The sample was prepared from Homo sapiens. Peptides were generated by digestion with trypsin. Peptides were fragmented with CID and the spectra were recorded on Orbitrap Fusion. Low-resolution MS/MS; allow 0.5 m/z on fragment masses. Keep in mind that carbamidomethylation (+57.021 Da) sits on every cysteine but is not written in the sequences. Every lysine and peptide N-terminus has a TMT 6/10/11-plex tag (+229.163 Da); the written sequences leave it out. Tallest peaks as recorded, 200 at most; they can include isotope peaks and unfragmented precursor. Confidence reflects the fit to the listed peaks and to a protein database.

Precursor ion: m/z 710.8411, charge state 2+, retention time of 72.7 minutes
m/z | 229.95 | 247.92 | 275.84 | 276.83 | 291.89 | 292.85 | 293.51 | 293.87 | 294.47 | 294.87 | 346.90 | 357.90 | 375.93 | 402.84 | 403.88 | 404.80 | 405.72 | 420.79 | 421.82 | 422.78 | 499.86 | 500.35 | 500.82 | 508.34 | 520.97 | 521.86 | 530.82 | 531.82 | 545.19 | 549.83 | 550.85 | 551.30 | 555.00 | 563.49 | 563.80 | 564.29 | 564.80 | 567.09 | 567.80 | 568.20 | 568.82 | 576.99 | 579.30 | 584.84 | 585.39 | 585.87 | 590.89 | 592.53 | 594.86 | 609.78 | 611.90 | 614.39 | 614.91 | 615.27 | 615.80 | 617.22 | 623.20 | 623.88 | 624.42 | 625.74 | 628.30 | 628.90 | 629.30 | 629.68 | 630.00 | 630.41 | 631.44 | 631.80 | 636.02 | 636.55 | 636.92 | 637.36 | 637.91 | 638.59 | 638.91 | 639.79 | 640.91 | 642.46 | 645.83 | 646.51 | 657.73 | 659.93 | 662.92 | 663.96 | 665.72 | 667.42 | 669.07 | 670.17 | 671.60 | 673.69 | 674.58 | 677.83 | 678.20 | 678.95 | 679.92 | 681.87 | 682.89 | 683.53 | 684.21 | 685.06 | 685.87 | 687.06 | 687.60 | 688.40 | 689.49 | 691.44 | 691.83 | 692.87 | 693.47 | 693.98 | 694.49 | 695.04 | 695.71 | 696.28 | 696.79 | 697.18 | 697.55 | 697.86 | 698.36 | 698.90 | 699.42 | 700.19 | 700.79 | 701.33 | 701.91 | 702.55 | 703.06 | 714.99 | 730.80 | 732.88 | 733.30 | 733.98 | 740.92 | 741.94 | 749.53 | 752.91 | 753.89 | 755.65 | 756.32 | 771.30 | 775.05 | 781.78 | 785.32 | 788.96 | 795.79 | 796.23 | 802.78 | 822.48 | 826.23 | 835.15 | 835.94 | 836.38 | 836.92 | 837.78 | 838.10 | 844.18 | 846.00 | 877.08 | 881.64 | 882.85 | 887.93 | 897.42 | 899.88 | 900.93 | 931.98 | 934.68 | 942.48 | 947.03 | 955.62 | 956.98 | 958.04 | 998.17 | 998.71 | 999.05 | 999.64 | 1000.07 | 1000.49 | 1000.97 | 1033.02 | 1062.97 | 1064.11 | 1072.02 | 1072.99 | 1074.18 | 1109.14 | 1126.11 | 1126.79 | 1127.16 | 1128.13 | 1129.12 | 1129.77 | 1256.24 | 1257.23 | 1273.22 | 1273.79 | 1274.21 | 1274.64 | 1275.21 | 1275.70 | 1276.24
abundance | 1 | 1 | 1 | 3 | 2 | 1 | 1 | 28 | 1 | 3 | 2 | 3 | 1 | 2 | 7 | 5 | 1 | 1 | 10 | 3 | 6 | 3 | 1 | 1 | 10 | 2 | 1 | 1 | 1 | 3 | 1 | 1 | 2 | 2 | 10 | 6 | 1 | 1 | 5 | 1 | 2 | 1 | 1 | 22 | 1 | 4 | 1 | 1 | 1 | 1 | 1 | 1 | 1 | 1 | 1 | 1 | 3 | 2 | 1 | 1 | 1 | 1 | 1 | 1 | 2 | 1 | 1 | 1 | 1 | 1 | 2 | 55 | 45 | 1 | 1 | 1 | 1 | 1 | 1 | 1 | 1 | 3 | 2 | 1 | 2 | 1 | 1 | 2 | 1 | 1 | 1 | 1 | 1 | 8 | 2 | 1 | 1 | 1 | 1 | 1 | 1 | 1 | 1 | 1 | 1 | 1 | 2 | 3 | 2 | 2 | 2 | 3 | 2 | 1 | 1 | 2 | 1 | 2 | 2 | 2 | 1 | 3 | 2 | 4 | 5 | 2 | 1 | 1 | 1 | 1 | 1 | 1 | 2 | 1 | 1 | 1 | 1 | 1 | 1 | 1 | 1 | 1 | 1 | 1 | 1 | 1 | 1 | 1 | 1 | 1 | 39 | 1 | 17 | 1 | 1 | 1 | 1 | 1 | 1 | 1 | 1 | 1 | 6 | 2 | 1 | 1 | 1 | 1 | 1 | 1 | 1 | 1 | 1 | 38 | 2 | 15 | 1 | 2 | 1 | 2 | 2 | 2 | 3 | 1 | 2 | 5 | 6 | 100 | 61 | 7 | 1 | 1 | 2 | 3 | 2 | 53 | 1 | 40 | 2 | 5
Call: QYWEYQFQ (fairly high)
Modifications: only the fixed ones
Chemical formula: C66[13C]4H90N13[15N]O18
Calculated monoisotopic mass: 1419.6662 Da
Mass error: +1.0 ppm
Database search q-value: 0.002
Protein: Vitronectin (VTN, P04004)
Location: 278-285
Organism: Homo sapiens
Precursor neutral mass: 1419.668 Da
Termini: one end was not made by the enzyme
Peak assignments:
293.87,y2
421.82,y3
584.84,y4
1062.97,y7
357.90,b1
520.97,b2
835.94,b4
999.05,b5
1127.16,b6
1274.21,b7
276.83,y2-NH3
403.88,y3-H2O
567.80,y4-NH3
678.95,a3
422.78,y3 M+1
521.86,b2 M+1
1128.13,b6 M+1